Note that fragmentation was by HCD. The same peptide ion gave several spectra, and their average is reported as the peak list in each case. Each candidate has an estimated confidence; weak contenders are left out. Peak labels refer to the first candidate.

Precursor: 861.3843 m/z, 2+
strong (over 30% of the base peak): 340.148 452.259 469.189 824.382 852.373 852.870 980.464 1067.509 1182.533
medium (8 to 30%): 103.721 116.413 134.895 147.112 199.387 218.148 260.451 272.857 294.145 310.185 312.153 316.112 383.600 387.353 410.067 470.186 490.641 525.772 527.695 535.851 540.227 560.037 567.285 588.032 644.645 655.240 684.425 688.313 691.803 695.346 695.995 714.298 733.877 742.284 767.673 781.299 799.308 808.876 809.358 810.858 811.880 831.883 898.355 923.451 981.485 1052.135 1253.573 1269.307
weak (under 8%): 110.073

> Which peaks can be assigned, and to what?
mz,ion
147.112,y1 +K
218.148,y2 +A
452.259,y4 +PH
567.285,y5 +D
695.346,y6 +Q
824.382,y7 +E
923.451,y8 +V
980.464,y9 +G
1067.509,y10 +S
1182.533,y11 +D
1253.573,y12 +A
691.803,y13++ +E
340.148,b3 +Q[Gln->pyro-Glu]EV
469.189,b4 +E
540.227,b5 +A
742.284,b7 +DS
799.308,b8 +G
781.299,b8-H2O
312.153,a3
714.298,a7
852.373,p-H2O++
852.870,p-NH3++
316.112,internal-EAD
470.186,internal-EQDP
110.073,imm. H

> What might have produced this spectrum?
Q[Gln->pyro-Glu]EVEADSGVEQDPHAK
Reliability: 99%

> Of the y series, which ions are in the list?
y1, y2, y4, y5, y6, y7, y8, y9, y10, y11, y12 and y13.